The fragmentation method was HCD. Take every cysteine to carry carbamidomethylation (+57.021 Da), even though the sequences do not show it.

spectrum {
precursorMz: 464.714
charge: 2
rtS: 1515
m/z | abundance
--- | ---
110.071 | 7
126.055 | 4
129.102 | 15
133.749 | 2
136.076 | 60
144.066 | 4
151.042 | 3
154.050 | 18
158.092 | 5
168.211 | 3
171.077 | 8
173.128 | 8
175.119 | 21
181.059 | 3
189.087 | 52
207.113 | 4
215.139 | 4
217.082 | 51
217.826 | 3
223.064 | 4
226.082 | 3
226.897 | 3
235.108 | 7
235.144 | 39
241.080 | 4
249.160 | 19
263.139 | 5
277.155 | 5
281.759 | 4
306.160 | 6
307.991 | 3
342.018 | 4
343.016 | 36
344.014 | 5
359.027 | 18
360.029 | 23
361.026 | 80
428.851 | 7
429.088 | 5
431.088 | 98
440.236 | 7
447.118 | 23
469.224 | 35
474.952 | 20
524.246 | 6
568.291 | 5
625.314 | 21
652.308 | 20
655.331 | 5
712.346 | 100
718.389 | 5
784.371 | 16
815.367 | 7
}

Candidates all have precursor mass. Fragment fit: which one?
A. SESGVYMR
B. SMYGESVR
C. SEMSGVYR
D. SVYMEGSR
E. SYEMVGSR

Final answer: A, SESGVYMR. How many b and y ions does each candidate match? 7 for A, 1 for B, 3 for C, 1 for D and 1 for E.

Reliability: 99%
Peaks accounted for:
imm(Y): 136.076
y1-NH3: 158.092
y1: 175.119
a2: 189.087
b2: 217.082
y2: 306.160
y3: 469.224
y4: 568.291
y5: 625.314
y6: 712.346